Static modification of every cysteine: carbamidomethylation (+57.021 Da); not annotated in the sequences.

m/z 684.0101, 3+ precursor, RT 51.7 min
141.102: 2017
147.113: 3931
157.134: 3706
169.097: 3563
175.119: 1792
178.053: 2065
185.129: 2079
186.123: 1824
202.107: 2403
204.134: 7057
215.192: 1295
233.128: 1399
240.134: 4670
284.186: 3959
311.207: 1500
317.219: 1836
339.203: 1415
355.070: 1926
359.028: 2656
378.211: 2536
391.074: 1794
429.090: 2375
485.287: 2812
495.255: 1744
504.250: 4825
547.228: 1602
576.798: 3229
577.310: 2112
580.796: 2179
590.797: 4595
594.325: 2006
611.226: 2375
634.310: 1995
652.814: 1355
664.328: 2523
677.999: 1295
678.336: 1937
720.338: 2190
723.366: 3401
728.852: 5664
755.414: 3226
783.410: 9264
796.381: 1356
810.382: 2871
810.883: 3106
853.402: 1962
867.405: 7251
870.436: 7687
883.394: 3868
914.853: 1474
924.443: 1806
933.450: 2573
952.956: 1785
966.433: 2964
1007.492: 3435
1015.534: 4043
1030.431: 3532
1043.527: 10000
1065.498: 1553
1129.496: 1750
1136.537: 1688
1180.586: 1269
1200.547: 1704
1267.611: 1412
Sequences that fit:
1. ALNDRNVPYHFEYNLGK (confident, 99%)
Mods: none; Formula: C93H136N26O27; Monoisotopic mass: 2049.0068 Da; Share of listed intensity explained: 58%; Bonds covered: 10 of 16; Protein match: Uncharacterized protein (Esi_0003_0047, D7FVV2); Protein positions: 143-159; Precursor neutral mass: 2049.008 Da
Peak annotations: 147.11 (y1), 157.13 (a2), 185.13 (b2), 186.12 (y2-H2O), 204.13 (y2), 317.22 (y3), 504.25 (y8^2), 590.80 (b10^2), 594.33 (y5), 634.31 (y10^2), 664.33 (b11^2), 678.34 (p-NH3^3), 720.34 (b12-NH3^2), 723.37 (y6), 728.85 (b12^2), 755.41 (a7), 783.41 (b7), 810.38 (b13^2), 810.88 (b13^2+i), 853.40 (y7-NH3), 867.41 (b14^2), 870.44 (y7), 924.44 (y15-H2O^2), 933.45 (y15^2), 1007.49 (y8), 1015.53 (a9), 1043.53 (b9), 1180.59 (b10), 1267.61 (y10)

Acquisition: The sample originates from Ectocarpus siliculosus. Recorded for this sample: strain: Ec32; material: histones from isolated nuclei; extract: acid-extracted histones, SDS-PAGE gel band, protease digest. Digestion protease: trypsin. Note that the data were acquired on Q Exactive HF-X with HCD fragmentation.